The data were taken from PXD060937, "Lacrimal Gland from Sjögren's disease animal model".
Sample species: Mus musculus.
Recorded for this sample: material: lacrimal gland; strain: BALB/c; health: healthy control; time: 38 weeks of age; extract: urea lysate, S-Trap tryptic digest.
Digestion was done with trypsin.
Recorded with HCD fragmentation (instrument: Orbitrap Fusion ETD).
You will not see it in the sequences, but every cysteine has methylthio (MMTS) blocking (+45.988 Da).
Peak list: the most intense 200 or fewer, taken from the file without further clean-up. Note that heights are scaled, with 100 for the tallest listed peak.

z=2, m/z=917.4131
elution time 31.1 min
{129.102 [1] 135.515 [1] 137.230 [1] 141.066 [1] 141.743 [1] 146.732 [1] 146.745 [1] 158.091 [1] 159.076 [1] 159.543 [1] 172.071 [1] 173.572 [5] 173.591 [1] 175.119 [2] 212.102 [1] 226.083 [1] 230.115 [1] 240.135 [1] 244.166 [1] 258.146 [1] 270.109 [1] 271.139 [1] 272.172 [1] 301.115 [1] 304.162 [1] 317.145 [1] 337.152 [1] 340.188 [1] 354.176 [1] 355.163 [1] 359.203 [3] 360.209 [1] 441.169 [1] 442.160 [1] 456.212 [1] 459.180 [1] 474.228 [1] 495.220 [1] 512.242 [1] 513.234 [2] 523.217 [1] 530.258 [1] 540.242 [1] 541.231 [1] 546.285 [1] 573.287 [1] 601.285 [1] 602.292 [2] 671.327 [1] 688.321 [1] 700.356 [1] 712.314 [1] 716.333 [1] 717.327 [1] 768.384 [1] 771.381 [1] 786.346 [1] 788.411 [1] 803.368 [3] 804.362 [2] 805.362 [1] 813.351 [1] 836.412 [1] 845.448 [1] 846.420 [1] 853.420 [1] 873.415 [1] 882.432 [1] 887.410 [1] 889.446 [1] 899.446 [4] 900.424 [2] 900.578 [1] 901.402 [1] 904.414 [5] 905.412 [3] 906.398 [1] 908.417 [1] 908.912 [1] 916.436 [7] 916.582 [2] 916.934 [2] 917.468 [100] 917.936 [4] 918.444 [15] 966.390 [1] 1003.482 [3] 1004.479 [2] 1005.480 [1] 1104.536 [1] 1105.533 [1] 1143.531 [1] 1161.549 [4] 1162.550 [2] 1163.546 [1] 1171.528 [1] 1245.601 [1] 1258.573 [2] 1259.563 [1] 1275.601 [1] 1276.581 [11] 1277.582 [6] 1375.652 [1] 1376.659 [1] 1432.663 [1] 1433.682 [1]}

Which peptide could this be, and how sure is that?
GTENGVN(+0.98)GTVTSNGADSPR
Match probability: 0.99

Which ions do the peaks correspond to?
b2-H2O: 141.07
y1-NH3: 158.09
b2: 159.08
internal NG: 172.07
y1: 175.12
internal GTV-H2O: 240.14
internal GTV: 258.15
b3-H2O: 270.11
internal NGV: 271.14
y2: 272.17
internal ENG: 301.12
y3: 359.20
y3 M+1: 360.21
b5-H2O: 441.17
b5-NH3: 442.16
y4-H2O: 456.21
b5: 459.18
y4: 474.23
b6-H2O: 540.24
b6-NH3: 541.23
y6: 602.29
y14++: 688.32
y7: 716.33
y8-NH3: 786.35
y8: 803.37
b9-H2O: 813.35
y9: 904.41
y9 M+1: 905.41
parent-H2O++: 908.42
parent-H2O++ M+1: 908.91
y10: 1003.48
y10 M+1: 1004.48
y10 M+2: 1005.48
y11: 1104.54
y11 M+1: 1105.53
y12-H2O: 1143.53
y12: 1161.55
y12 M+1: 1162.55
y12 M+2: 1163.55
y13-H2O: 1258.57
y13: 1276.58
y13 M+1: 1277.58
y14: 1375.65
y14 M+1: 1376.66
y15: 1432.66

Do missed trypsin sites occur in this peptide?
Count: 0.

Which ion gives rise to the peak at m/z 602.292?
The ion y6 accounts for m/z 602.292: the last 6 residues (GADSPR), charge 1+.

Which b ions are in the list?
b2 and b5.